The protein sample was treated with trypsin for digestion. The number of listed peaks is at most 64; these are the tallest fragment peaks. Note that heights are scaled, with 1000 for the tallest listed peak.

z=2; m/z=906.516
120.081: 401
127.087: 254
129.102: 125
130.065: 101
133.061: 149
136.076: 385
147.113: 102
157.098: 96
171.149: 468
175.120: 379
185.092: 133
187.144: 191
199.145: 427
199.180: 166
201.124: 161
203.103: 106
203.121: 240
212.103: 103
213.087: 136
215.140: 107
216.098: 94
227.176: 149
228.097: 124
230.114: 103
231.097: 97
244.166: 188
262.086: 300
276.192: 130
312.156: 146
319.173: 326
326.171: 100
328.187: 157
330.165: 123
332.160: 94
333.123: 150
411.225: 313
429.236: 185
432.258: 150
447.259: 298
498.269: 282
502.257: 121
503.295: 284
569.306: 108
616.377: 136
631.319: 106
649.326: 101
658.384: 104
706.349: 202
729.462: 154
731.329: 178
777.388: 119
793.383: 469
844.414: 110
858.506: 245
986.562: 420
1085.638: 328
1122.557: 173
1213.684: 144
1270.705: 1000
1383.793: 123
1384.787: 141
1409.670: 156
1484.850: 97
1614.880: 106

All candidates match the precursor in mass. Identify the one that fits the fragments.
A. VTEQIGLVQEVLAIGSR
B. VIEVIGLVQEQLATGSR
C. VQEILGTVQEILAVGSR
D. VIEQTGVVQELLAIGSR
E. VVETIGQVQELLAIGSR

Option E, VVETIGQVQELLAIGSR.

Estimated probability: 99%
Annotated peaks: y12 1270.705, a2 171.149, b2 199.145, y9 986.562, y1 175.120, y10 1085.638, y3 319.173, b4-H2O 411.225, y5 503.295, y8 858.506, int TI-CO 187.144, b4 429.236, int LL-CO 199.180, b3 328.187, y7 729.462, y4 432.258, int LL 227.176, int VET-H2O 312.156, y11 1213.684, y13 iso1 1384.787, int ET-H2O 213.087, y6 616.377, y13 1383.793, int VET 330.165, int TI 215.140, int ET-CO 203.103, int ET 231.097, y14 1484.850